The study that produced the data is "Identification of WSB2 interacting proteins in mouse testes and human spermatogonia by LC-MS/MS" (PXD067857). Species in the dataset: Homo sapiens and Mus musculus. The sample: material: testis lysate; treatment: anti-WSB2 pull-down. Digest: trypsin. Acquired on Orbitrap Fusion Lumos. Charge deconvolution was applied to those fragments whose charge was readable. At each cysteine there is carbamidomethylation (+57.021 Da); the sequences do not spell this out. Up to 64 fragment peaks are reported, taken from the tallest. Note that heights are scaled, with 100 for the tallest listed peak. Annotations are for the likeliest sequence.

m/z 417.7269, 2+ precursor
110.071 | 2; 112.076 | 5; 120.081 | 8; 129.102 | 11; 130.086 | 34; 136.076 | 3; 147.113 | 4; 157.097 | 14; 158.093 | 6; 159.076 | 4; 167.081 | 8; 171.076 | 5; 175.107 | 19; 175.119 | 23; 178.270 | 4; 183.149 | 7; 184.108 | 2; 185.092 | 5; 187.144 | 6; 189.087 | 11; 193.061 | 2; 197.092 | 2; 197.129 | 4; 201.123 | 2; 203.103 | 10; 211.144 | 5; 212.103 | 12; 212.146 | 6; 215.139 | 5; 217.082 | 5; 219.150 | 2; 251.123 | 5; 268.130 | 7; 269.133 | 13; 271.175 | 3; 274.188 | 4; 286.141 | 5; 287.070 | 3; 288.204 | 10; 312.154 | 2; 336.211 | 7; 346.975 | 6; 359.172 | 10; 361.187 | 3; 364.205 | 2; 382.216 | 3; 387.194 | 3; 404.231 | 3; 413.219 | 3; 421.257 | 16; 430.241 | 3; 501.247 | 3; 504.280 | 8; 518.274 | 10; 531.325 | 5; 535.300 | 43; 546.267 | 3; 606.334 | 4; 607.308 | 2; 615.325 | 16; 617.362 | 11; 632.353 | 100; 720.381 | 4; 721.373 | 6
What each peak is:
  120.081 imm. F
  158.093 y1-NH3
  175.107 a2
  175.119 y1
  184.108 int PN-CO
  185.092 b2-H2O
  203.103 b2
  212.103 int PN
  274.188 y2
  359.172 int PNF
  361.187 int NFV
  404.231 y3-NH3
  421.257 y3
  518.274 y4-NH3
  535.300 y4
  615.325 y5-NH3
  632.353 y5
Candidates:
#1 TTPNFVR: 0.99
Theoretical neutral mass: 833.4396 Da
Precursor mass error: -0.4 ppm
Backbone bonds with an ion: 5 of 6
Specificity: one end was not made by the enzyme